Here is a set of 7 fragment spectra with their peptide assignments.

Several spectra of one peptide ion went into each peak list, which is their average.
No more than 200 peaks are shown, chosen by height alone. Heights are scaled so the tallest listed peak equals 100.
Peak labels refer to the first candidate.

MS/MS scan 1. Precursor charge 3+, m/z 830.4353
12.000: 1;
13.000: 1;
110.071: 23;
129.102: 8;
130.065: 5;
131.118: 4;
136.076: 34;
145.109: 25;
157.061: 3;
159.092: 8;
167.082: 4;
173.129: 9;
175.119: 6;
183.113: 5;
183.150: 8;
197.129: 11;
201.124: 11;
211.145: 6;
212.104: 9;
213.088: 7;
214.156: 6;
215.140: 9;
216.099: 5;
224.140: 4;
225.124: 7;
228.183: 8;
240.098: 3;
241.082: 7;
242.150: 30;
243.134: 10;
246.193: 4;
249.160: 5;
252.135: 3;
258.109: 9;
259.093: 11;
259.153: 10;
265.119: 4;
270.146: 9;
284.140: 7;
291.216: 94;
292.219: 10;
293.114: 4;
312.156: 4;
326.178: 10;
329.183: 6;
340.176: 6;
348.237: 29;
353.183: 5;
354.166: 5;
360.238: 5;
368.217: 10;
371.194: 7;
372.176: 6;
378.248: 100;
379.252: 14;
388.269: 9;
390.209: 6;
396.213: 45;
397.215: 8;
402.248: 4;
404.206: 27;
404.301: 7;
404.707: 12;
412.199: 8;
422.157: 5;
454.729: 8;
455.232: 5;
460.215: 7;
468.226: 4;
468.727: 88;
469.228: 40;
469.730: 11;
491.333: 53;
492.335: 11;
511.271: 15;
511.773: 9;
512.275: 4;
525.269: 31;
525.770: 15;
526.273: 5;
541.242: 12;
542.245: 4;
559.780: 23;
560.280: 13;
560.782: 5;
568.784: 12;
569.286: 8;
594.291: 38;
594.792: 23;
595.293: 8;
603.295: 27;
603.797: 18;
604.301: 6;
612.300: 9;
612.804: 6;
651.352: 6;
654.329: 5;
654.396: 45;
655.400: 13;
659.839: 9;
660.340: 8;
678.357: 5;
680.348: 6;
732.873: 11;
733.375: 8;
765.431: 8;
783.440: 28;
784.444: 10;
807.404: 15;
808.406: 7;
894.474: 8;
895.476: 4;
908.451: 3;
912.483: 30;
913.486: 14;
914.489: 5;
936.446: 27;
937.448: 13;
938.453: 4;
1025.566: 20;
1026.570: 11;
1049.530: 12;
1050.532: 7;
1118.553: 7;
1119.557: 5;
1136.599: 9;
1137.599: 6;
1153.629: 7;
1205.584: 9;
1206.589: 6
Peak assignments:
291.22,y1
378.25,y2
491.33,y3
654.40,y4
783.44,y5
912.48,y6
1025.57,y7
1153.63,y8
259.15,b1
396.21,b2
340.18,b4^2+
807.40,b5
404.21,b5^2+
936.45,b6
468.73,b6^2+
1049.53,b7
525.27,b7^2+
568.78,b8^2+
612.30,b9^2+
732.87,b11^2+
360.24,y2-H2O
765.43,y5-H2O
894.47,y6-H2O
460.22,b6-NH3^2+
1118.55,b8-H2O
559.78,b8-H2O^2+
1205.58,b9-H2O
603.30,b9-H2O^2+
659.84,b10-H2O^2+
368.22,a2
908.45,a6
173.13,int(IS-CO)
183.11,int(IS-H2O)
201.12,int(IS)
214.16,int(LQ-CO)
215.14,int(EI-CO)
225.12,int(EI-H2O)
240.10,int(QE-H2O)
241.08,int(EE-H2O)
242.15,int(LQ)
243.13,int(EI)
258.11,int(QE)
259.09,int(EE)
265.12,int(EY-CO)
284.14,int(PW)
293.11,int(EY)
329.18,int(SLQ)
353.18,int(QEI-H2O)
354.17,int(LEE-H2O)
371.19,int(QEI)
372.18,int(LEE)
412.20,int(PWQ)
422.16,int(EEY)
541.24,int(PWQE)
654.33,int(PWQEI)
110.07,immonium H
136.08,immonium Y
159.09,immonium W
145.11,whole tag
292.22,y1 isotope
379.25,y2 isotope
397.22,b2 isotope
404.71,b5^2+ isotope
469.23,b6^2+ isotope
469.73,b6^2+ 2nd isotope
492.34,y3 isotope
525.77,b7^2+ isotope
526.27,b7^2+ 2nd isotope
542.25,int(PWQE) isotope
560.28,b8-H2O^2+ isotope
560.78,b8-H2O^2+ 2nd isotope
569.29,b8^2+ isotope
603.80,b9-H2O^2+ isotope
604.30,b9-H2O^2+ 2nd isotope
612.80,b9^2+ isotope
655.40,y4 isotope
660.34,b10-H2O^2+ isotope
733.38,b11^2+ isotope
784.44,y5 isotope
808.41,b5 isotope
895.48,y6-H2O isotope
913.49,y6 isotope
914.49,y6 2nd isotope
937.45,b6 isotope
938.45,b6 2nd isotope
1026.57,y7 isotope
1050.53,b7 isotope
1119.56,b8-H2O isotope
1206.59,b9-H2O isotope
Ranking:
1) [iTRAQ4plex]-NHPWQEISSLQLEEYLSK[iTRAQ4plex] [confident, 99%]
Molecular formula: C107[13C]6H173N27[15N]2O34
Intensity explained: 81%
Order not fixed by the main ion series: P3-W4

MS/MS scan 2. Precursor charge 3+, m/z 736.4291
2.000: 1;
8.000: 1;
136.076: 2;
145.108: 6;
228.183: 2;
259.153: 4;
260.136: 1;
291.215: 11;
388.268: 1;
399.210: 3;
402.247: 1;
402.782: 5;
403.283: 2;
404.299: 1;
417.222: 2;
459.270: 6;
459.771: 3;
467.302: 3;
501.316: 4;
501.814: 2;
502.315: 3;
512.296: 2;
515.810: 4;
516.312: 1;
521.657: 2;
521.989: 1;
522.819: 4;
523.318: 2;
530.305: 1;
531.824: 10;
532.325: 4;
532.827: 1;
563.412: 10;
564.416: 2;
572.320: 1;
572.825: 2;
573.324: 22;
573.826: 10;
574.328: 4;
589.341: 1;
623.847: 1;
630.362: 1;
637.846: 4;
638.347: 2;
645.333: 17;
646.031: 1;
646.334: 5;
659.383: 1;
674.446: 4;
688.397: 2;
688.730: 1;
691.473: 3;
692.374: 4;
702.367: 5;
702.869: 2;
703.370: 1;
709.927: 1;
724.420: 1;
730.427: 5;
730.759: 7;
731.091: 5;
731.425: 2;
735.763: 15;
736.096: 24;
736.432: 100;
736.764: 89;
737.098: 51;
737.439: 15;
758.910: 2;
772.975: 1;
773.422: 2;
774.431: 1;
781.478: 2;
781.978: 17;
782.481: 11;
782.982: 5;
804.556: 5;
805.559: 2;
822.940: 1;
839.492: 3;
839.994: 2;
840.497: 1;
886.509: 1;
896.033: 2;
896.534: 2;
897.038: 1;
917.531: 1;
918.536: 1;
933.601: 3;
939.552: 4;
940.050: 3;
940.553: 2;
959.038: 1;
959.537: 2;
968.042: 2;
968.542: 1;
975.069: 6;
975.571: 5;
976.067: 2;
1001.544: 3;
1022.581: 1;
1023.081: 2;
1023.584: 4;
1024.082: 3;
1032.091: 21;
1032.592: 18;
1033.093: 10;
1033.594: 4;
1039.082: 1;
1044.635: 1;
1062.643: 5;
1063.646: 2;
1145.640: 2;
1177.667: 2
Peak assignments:
291.22,y1
563.41,y2
691.47,y3
804.56,y4
402.78,y4^2+
933.60,y5
467.30,y5^2+
1062.64,y6
531.82,y6^2+
1177.67,y7
589.34,y7^2+
781.98,y9^2+
839.49,y10^2+
896.03,y11^2+
939.55,y12^2+
975.07,y13^2+
259.15,b1
417.22,b3
530.31,b4
645.33,b5
917.53,b6
459.27,b6^2+
515.81,b7^2+
1145.64,b8
573.32,b8^2+
637.85,b9^2+
702.37,b10^2+
758.91,b11^2+
822.94,b12^2+
959.04,b13^2+
674.45,y3-NH3
1044.64,y6-H2O
522.82,y6-H2O^2+
772.98,y9-H2O^2+
399.21,b3-H2O
512.30,b4-H2O
502.32,a4
730.43,p-H2O^3+
736.43,p^3+
501.32,int(LDK[iTRAQ4plex])
630.36,int(K[iTRAQ4plex]IDE)
145.11,whole tag
403.28,y4^2+ isotope
459.77,b6^2+ isotope
516.31,b7^2+ isotope
523.32,y6-H2O^2+ isotope
532.33,y6^2+ isotope
532.83,y6^2+ 2nd isotope
564.42,y2 isotope
573.83,b8^2+ isotope
574.33,b8^2+ 2nd isotope
638.35,b9^2+ isotope
646.33,b5 isotope
702.87,b10^2+ isotope
703.37,b10^2+ 2nd isotope
730.76,p-H2O^3+ isotope
731.09,p-H2O^3+ 2nd isotope
731.43,p-H2O^3+ 3rd isotope
736.76,p^3+ isotope
737.10,p^3+ 2nd isotope
737.44,p^3+ 3rd isotope
782.48,y9^2+ isotope
782.98,y9^2+ 2nd isotope
805.56,y4 isotope
839.99,y10^2+ isotope
840.50,y10^2+ 2nd isotope
896.53,y11^2+ isotope
897.04,y11^2+ 2nd isotope
918.54,b6 isotope
940.05,y12^2+ isotope
940.55,y12^2+ 2nd isotope
959.54,b13^2+ isotope
975.57,y13^2+ isotope
976.07,y13^2+ 2nd isotope
1063.65,y6 isotope
Ranking:
1) [iTRAQ4plex]-NASLDK[iTRAQ4plex]IDEELQK[iTRAQ4plex]K[iTRAQ4plex] [confident, 99%]
Molecular formula: C85[13C]12H167N23[15N]4O30
Intensity explained: 79%
Order not fixed by the main ion series: none

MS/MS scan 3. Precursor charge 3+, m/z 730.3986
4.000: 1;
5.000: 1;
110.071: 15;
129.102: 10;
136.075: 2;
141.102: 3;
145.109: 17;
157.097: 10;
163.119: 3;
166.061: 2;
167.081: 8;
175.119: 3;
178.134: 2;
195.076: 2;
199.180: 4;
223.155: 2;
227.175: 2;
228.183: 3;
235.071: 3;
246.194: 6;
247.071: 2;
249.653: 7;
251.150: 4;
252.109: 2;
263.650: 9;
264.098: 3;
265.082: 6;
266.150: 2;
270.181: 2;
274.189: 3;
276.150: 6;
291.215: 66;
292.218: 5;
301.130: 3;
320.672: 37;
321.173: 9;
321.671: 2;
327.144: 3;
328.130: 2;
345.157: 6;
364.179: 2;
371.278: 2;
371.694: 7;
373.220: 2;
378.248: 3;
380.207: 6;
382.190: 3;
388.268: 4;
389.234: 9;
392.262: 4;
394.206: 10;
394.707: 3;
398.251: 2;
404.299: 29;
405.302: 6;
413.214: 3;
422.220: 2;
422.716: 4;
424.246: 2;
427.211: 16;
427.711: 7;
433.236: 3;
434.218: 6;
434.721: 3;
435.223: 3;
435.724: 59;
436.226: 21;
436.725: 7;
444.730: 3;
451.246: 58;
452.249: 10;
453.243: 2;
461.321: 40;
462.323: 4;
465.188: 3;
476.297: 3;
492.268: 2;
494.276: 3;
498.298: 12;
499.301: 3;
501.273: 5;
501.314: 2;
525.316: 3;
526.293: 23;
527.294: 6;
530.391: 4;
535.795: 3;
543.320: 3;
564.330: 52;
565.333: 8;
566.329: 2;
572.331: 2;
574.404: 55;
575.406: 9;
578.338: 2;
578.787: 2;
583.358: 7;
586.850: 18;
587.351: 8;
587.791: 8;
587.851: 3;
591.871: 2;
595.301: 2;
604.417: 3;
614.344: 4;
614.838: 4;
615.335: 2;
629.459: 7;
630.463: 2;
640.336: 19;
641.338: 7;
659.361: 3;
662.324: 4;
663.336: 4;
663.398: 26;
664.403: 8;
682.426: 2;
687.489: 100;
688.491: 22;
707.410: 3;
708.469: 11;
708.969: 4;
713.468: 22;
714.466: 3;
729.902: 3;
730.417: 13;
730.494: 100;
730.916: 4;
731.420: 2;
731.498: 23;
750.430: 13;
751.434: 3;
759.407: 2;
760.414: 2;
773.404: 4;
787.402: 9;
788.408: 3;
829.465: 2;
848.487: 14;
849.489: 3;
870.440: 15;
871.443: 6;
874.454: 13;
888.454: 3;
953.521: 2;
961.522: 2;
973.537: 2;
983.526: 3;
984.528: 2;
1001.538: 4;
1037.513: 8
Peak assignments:
291.22,y1
451.25,y2
564.33,y3
663.40,y4
750.43,y5
424.25,y6^2+
961.52,y7
276.15,b1
389.23,b2
526.29,b3
263.65,b3^2+
640.34,b4
320.67,b4^2+
787.40,b5
394.21,b5^2+
888.45,b6
444.73,b6^2+
1001.54,b7
501.27,b7^2+
274.19,y1-NH3
433.24,y2-H2O
434.22,y2-NH3
829.47,y6-H2O
870.44,b6-H2O
435.72,b6-H2O^2+
983.53,b7-H2O
492.27,b7-H2O^2+
498.30,a3
759.41,a5
973.54,a7
199.18,int(LI-CO)
223.16,int(IH-CO)
227.18,int(LI)
251.15,int(IH)
252.11,int(HN)
110.07,immonium H
145.11,whole tag
292.22,y1 isotope
321.17,b4^2+ isotope
321.67,b4^2+ 2nd isotope
394.71,b5^2+ isotope
435.22,y2-NH3 isotope
436.23,b6-H2O^2+ isotope
436.73,b6-H2O^2+ 2nd isotope
452.25,y2 isotope
499.30,a3 isotope
527.29,b3 isotope
565.33,y3 isotope
566.33,y3 2nd isotope
641.34,b4 isotope
664.40,y4 isotope
751.43,y5 isotope
788.41,b5 isotope
871.44,b6-H2O isotope
984.53,b7-H2O isotope
Ranking:
1) [iTRAQ4plex]-MIHNFTLINNPSVIC[Carbamidomethyl]K[iTRAQ4plex] [confident, 99%]
Molecular formula: C92[13C]6H161N25[15N]2O25S2
Intensity explained: 44%
Order not fixed by the main ion series: I8-N9

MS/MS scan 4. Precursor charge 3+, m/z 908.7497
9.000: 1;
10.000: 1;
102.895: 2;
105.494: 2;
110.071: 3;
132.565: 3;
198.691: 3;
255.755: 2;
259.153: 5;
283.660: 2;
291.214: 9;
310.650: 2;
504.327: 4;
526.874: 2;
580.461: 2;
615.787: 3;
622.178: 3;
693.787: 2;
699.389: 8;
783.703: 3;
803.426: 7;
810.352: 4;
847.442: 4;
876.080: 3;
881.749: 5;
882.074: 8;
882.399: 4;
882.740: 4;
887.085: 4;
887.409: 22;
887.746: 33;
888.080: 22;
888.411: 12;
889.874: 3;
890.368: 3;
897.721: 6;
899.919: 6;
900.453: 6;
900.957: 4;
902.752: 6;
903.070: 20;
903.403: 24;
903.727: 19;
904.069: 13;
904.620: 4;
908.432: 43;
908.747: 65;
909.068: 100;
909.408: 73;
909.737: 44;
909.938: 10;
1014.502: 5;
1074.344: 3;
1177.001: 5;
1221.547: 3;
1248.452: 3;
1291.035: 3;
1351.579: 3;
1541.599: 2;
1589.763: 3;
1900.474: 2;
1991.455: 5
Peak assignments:
291.21,y1
504.33,y3
847.44,y6
1221.55,y9
1177.00,y18^2+
259.15,b1
699.39,b5
889.87,b13^2+
887.41,p-CH4SO^3+
902.75,p-H2O^3+
903.07,p-NH3^3+
908.75,p^3+
110.07,immonium H
887.75,p-CH4SO^3+ isotope
888.08,p-CH4SO^3+ 2nd isotope
888.41,p-CH4SO^3+ 3rd isotope
890.37,b13^2+ isotope
903.40,p-NH3^3+ isotope
903.73,p-NH3^3+ 2nd isotope
904.07,p-NH3^3+ 3rd isotope
909.07,p^3+ isotope
909.41,p^3+ 2nd isotope
909.74,p^3+ 3rd isotope
Ranking:
1) [iTRAQ4plex]-NLNNVYNM[Oxidation]NHEDC[Carbamidomethyl]VNNDNVK[iTRAQ4plex] [fairly confident, 90%]
Molecular formula: C105[13C]6H174N34[15N]2O40S2
Intensity explained: 74%
Order not fixed by the main ion series: N3-V5, Y6-E11, D12-C13, N15-D17, N18-V19

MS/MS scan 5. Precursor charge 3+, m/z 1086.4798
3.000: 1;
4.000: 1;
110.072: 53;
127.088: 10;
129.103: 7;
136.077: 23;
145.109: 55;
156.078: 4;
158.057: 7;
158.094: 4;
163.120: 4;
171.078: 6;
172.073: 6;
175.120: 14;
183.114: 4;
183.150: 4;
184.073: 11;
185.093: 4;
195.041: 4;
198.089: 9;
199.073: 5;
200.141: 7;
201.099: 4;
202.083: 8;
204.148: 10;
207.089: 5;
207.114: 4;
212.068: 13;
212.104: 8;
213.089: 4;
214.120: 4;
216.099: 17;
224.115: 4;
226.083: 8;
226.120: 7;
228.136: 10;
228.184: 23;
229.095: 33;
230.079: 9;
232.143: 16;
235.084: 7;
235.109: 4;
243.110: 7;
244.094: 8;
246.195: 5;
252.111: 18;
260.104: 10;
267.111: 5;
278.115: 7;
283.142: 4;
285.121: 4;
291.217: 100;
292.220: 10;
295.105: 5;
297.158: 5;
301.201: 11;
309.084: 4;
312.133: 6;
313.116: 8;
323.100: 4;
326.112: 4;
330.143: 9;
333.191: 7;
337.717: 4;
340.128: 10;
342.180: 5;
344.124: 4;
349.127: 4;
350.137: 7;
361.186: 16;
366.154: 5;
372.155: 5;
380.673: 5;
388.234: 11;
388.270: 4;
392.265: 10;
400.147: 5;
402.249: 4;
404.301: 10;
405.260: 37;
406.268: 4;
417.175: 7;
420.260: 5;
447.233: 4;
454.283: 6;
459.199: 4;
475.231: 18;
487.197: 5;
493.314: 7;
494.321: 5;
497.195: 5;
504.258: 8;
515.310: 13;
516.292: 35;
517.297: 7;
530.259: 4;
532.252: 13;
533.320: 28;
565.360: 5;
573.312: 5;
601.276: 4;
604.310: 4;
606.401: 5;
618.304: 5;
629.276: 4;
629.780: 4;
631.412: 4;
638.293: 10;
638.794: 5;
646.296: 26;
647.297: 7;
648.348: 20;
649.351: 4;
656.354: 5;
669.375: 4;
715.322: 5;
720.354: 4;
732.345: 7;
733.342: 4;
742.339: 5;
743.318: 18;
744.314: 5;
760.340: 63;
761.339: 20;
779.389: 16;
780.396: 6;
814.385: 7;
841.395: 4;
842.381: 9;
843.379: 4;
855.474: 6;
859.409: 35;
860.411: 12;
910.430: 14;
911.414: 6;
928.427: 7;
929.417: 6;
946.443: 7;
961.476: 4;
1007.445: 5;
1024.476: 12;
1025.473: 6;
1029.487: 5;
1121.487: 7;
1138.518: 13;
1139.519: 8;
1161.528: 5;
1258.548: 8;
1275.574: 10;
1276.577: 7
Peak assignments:
291.22,y1
405.26,y2
533.32,y3
648.35,y4
779.39,y5
910.43,y6
1024.48,y7
1138.52,y8
638.29,y9^2+
232.14,b1
361.19,b2
475.23,b3
532.25,b4
646.30,b5
760.34,b6
859.41,b7
946.44,b8
1161.53,b10
1275.57,b11
388.23,y2-NH3
515.31,y3-H2O
516.29,y3-NH3
1007.45,y7-NH3
1121.49,y8-NH3
743.32,b6-NH3
841.40,b7-H2O
842.38,b7-NH3
928.43,b8-H2O
929.42,b8-NH3
1029.49,b9-H2O
1258.55,b11-NH3
204.15,a1
333.19,a2
447.23,a3
504.26,a4
618.30,a5
732.35,a6
172.07,int(NG)
198.09,int(TN-H2O)
200.14,int(NI-CO)
201.10,int(NN-CO)
207.11,int(SF-CO)
214.12,int(NV)
216.10,int(TN)
224.12,int(NH-CO)
226.08,int(EN-H2O)
228.14,int(NI)
229.10,int(NN)
235.11,int(SF)
243.11,int(QN)
244.09,int(EN)
252.11,int(NH)
312.13,int(TNN-H2O)
330.14,int(TNN)
342.18,int(NNI)
350.14,int(SFD)
366.15,int(NHN)
417.18,int(STNN)
497.20,int(MNHN)
110.07,immonium H
145.11,whole tag
292.22,y1 isotope
406.27,y2 isotope
517.30,y3-NH3 isotope
638.79,y9^2+ isotope
647.30,b5 isotope
649.35,y4 isotope
733.34,a6 isotope
744.31,b6-NH3 isotope
761.34,b6 isotope
780.40,y5 isotope
843.38,b7-NH3 isotope
860.41,b7 isotope
1025.47,y7 isotope
1139.52,y8 isotope
1276.58,b11 isotope
Ranking:
1) [iTRAQ4plex]-SENGNNVSTNNISFDMNHNNMMDQNK[iTRAQ4plex] [confident, 99%]
Molecular formula: C124[13C]6H205N41[15N]2O49S3
Intensity explained: 69%
Order not fixed by the main ion series: T9-N10, I12-N17

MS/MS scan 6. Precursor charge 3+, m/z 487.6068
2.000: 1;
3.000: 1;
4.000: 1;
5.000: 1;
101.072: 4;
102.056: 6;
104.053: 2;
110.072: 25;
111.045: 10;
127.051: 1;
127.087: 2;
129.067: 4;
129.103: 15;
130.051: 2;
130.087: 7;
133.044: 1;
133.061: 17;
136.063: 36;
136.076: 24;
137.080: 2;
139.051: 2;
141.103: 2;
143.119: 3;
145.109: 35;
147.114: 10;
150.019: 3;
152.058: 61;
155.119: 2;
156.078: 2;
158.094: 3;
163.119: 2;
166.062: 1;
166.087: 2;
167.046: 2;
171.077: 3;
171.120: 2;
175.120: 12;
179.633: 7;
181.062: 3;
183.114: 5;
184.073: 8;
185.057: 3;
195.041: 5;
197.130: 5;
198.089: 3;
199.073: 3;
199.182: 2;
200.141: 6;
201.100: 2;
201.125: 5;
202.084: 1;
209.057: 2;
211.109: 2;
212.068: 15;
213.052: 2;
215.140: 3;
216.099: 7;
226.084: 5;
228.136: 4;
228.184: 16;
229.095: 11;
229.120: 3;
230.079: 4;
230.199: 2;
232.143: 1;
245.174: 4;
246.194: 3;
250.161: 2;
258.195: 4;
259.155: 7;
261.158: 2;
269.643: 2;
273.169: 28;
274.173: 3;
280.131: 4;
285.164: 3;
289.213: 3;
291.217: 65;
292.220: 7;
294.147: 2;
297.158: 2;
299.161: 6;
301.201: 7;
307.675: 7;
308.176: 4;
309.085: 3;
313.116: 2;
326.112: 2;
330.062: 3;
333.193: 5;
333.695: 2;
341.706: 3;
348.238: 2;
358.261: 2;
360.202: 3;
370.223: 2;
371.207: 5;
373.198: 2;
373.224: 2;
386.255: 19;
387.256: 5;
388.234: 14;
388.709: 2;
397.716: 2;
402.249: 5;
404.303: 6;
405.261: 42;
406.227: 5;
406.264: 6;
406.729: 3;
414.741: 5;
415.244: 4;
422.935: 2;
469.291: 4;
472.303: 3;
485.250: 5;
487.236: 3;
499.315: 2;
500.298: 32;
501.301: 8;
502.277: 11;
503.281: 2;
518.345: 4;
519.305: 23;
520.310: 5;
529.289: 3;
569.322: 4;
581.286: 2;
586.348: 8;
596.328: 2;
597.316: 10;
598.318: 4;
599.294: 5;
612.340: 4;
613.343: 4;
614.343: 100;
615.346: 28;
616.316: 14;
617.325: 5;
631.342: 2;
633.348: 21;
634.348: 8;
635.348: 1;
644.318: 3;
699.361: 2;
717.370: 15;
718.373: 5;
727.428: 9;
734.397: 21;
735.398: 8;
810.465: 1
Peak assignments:
291.22,y1
405.26,y2
519.31,y3
633.35,y4
734.40,y5
273.17,b1
386.26,b2
500.30,b3
614.34,b4
727.43,b5
387.26,y2-H2O
388.23,y2-NH3
501.30,y3-H2O
502.28,y3-NH3
615.35,y4-H2O
616.32,y4-NH3
717.37,y5-NH3
529.29,y8-H2O^2+
596.33,b4-H2O
597.32,b4-NH3
810.47,b6-H2O
245.17,a1
358.26,a2
472.30,a3
586.35,a4
197.13,int(IT-H2O)
198.09,int(TN-H2O)
200.14,int(IN-CO)
201.10,int(NN-CO)
215.14,int(IT)
216.10,int(TN)
228.14,int(IN)
229.10,int(NN)
101.07,immonium Q
145.11,whole tag
274.17,b1 isotope
292.22,y1 isotope
406.26,y2 isotope
503.28,y3-NH3 isotope
520.31,y3 isotope
598.32,b4-NH3 isotope
617.33,y4-NH3 isotope
634.35,y4 isotope
635.35,y4 2nd isotope
718.37,y5-NH3 isotope
735.40,y5 isotope
Ranking:
1) [iTRAQ4plex]-QINNITNNNK[iTRAQ4plex] [confident, 99%]
Molecular formula: C55[13C]6H105N19[15N]2O20
Intensity explained: 54%
Order not fixed by the main ion series: none

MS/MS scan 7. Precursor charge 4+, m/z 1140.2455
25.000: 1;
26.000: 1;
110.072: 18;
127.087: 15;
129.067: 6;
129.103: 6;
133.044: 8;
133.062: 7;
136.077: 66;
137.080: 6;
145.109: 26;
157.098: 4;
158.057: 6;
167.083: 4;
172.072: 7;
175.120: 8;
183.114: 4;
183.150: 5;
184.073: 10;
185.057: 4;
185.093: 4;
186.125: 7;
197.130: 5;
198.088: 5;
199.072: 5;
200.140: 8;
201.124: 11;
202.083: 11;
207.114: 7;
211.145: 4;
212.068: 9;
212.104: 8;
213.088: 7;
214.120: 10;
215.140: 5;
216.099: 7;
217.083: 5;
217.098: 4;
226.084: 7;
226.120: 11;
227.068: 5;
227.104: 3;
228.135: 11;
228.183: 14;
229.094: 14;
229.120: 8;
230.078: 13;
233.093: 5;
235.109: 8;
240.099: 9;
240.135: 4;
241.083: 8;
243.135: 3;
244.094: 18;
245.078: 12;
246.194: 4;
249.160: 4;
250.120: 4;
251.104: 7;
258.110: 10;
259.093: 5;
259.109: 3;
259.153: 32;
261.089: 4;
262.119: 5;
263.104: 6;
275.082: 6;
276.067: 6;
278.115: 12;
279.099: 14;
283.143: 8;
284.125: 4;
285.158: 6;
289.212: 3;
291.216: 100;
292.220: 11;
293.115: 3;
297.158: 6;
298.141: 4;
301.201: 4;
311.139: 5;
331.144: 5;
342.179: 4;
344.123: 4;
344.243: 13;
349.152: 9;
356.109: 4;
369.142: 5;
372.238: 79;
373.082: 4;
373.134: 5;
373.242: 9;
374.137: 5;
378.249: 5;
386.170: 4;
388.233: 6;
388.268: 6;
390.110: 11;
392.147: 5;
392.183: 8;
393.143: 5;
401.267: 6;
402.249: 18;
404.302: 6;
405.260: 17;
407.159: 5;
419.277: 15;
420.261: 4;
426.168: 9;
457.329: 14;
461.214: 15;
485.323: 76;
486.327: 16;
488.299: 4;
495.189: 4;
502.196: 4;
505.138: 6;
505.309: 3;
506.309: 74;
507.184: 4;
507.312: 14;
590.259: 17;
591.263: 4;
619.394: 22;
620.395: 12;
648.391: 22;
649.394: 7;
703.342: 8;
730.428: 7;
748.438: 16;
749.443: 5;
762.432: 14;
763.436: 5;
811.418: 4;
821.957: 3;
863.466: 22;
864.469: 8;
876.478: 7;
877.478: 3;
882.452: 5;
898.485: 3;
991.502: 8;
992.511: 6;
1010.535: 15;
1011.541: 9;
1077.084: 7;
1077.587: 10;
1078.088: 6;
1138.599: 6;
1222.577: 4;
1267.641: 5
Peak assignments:
291.22,y1
419.28,y2
506.31,y3
619.39,y4
748.44,y5
863.47,y6
1010.54,y7
1138.60,y8
1267.64,y9
259.15,b1
372.24,b2
485.32,b3
648.39,b4
762.43,b5
876.48,b6
991.50,b7
401.27,y2-H2O
402.25,y2-NH3
488.30,y3-H2O
730.43,y5-H2O
344.24,a2
457.33,a3
620.40,a4
183.11,int(IS-H2O)
184.07,int(NS-H2O)
186.13,int(NV-CO)
198.09,int(SQ-H2O)
201.12,int(IS)
202.08,int(NS)
207.11,int(SF-CO)
214.12,int(NV)
215.14,int(EI-CO)
216.10,int(SQ)
217.08,int(DE-CO)
217.10,int(SF-H2O)
227.07,int(DE-H2O)
229.09,int(NN)
229.12,int(DL)
230.08,int(ND)
235.11,int(SF)
240.10,int(QE-H2O)
243.14,int(EI)
244.09,int(DQ)
245.08,int(DE)
250.12,int(YN-CO)
251.10,int(DY-CO)
258.11,int(QE)
263.10,int(FD)
275.08,int(C[Carbamidomethyl]N)
276.07,int(DC[Carbamidomethyl])
278.12,int(YN)
279.10,int(DY)
283.14,int(FY-CO)
311.14,int(FY)
331.14,int(NSF-H2O)
344.12,int(NND)
349.15,int(NSF)
373.13,int(DQE)
374.14,int(FDE-H2O)
386.17,int(QEQ)
390.11,int(NDC[Carbamidomethyl])
392.15,int(FDE)
392.18,int(YDL)
393.14,int(NDY)
407.16,int(YDQ)
426.17,int(FYD)
505.14,int(DC[Carbamidomethyl]ND)
507.18,int(YNND)
133.04,immonium C(cam)
136.08,immonium Y
145.11,whole tag
137.08,immonium Y isotope
259.11,int(QE) isotope
292.22,y1 isotope
373.24,b2 isotope
486.33,b3 isotope
507.31,y3 isotope
649.39,b4 isotope
749.44,y5 isotope
763.44,b5 isotope
864.47,y6 isotope
877.48,b6 isotope
992.51,b7 isotope
1011.54,y7 isotope
Ranking:
1) [iTRAQ4plex]-NIIYNNDC[Carbamidomethyl]NDC[Carbamidomethyl]NDYNVNSFYDLYDQEQFDEISQK[iTRAQ4plex] [fairly confident, 90%]
Molecular formula: C190[13C]6H281N49[15N]2O71S2
Intensity explained: 73%
Order not fixed by the main ion series: C8-Q25

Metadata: In terms of species, the sample is from Plasmodium falciparum. MS/MS fragmentation: HCD.